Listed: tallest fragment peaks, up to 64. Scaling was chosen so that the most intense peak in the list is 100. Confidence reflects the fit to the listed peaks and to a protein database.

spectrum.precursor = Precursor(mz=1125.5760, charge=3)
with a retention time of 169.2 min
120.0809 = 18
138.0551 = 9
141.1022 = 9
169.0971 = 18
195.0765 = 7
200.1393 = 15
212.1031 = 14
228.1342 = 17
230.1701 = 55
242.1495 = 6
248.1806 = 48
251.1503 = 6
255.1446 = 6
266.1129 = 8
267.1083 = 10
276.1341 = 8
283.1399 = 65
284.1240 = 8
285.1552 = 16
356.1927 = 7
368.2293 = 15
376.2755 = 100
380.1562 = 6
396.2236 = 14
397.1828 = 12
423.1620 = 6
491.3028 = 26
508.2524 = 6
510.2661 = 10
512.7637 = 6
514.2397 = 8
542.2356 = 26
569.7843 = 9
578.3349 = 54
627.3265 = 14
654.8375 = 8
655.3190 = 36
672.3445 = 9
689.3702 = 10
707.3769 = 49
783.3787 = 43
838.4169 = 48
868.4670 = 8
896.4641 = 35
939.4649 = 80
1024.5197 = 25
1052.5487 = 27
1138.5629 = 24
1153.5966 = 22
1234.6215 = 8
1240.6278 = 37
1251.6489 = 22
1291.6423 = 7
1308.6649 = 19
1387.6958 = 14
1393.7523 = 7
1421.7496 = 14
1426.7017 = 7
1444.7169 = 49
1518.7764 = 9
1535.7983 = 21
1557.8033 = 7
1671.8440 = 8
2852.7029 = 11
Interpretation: FQEHLQLQNLGINPANIGFSTLTMESDK(+229.16)
Assignment confidence: 99%
Not ruled out: n/a
Elemental formula: C146[13C]4H237N38[15N]O47S
Calculated monoisotopic mass: 3373.7179 Da
Precursor error: -3.5 ppm
Bonds covered: 24 of 27
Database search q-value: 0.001
Source protein: Clathrin heavy chain 1 (CLTC, Q00610)
Observed mass: 3373.706 Da
Residues the ladder does not order: F1-Q2, E3-H4, P14-A15
Annotated peaks: 376.2755 y1, 491.3028 y2, 578.3349 y3, 707.3769 y4, 838.4169 y5, 939.4649 y6, 1052.5487 y7, 1153.5966 y8, 1240.6278 y9, 1387.6958 y10, 1444.7169 y11, 1557.8033 y12, 1671.8440 y13, 276.1341 b2, 542.2356 b4, 655.3190 b5, 783.3787 b6, 896.4641 b7, 1024.5197 b8, 512.7637 b8++, 1138.5629 b9, 569.7843 b9++, 1251.6489 b10, 1308.6649 b11, 654.8375 b11++, 1421.7496 b12, 1535.7983 b13, 689.3702 y4-H2O, 1426.7017 y11-H2O, 1234.6215 b10-NH3, 1291.6423 b11-NH3, 1518.7764 b13-NH3, 514.2397 a4, 627.3265 a5, 868.4670 a7, 1393.7523 a12, 141.1022 internal-PA-CO, 169.0971 internal-PA, 200.1393 internal-NL-CO, 212.1031 internal-NP, 228.1342 internal-NL, 242.1495 internal-LQ, 251.1503 internal-HL, 267.1083 internal-EH, 283.1399 internal-NPA, 285.1552 internal-NLG, 356.1927 internal-LQN, 396.2236 internal-INPA, 397.1828 internal-NPAN, 508.2524 internal-QEHL, 120.0809 immonium F, 230.1701 cleaved tag

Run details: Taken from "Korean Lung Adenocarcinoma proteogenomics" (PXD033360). Species sampled: Homo sapiens. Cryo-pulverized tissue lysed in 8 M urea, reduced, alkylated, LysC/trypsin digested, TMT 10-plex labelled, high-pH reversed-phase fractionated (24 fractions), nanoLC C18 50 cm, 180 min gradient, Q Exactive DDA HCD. Recorded for this sample: material: lung tissue; clinical group: never-smoker lung adenocarcinoma without EGFR or ALK alteration; extract: tryptic peptides, high-pH reversed-phase fraction, global proteome; fraction: 21. The digestion used trypsin. How were the spectra acquired? On Q Exactive, using HCD.